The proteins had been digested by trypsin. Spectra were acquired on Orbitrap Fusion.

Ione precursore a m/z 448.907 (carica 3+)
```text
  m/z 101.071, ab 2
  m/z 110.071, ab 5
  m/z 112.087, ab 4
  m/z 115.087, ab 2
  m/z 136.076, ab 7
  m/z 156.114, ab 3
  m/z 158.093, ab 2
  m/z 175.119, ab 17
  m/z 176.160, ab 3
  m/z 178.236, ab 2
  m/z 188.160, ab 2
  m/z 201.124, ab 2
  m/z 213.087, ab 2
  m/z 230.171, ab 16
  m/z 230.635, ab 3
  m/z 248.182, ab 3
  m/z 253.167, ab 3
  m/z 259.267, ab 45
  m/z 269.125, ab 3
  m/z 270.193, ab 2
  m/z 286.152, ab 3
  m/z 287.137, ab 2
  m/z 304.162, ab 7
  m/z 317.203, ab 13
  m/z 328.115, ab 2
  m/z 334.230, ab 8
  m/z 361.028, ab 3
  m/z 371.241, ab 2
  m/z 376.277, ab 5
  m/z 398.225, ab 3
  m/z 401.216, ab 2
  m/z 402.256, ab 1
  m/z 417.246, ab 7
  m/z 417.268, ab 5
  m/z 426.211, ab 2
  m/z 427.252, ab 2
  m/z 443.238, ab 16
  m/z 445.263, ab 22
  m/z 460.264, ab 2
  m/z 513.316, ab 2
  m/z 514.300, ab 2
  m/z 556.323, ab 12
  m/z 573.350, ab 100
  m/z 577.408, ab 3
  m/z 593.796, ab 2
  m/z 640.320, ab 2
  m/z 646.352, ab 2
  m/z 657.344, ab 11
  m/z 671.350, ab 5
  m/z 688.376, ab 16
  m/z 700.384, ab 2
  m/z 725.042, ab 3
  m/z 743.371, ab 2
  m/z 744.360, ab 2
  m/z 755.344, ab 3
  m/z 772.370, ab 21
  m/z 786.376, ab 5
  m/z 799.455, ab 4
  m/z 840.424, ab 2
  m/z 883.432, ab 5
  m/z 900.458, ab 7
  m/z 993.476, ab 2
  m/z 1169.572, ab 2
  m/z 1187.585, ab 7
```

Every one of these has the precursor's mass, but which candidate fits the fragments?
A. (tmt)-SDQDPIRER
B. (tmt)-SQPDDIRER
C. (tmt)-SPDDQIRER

Option B. Counting the matched b and y ions gives 7 for A, 11 for B and 7 for C.

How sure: high
Fragment matches:
| m/z | ion |
|---|---|
| 573.350 | y4 |
| 445.263 | b2 |
| 772.370 | b5 |
| 175.119 | y1 |
| 443.238 | prec-NH3^3 |
| 688.376 | y5 |
| 230.171 | cleaved tag |
| 317.203 | b1 |
| 556.323 | y4-NH3 |
| 657.344 | b4 |
| 304.162 | y2 |
| 900.458 | y7 |
| 417.268 | a2 |
| 786.376 | y6-NH3 |
| 883.432 | y7-NH3 |
| 671.350 | y5-NH3 |
| 112.087 | imm(R-NH3) |
| 230.635 | y3^2 |
| 755.344 | b5-NH3 |
| 286.152 | y2-H2O |
| 427.252 | b2-H2O |
| 640.320 | b4-NH3 |
| 101.071 | imm(Q) |
| 158.093 | y1-NH3 |
| 328.115 | int(PDD) |
| 270.193 | int(IR) |
| 287.137 | y2-NH3 |
| 213.087 | int(PD) |
| 460.264 | y3 |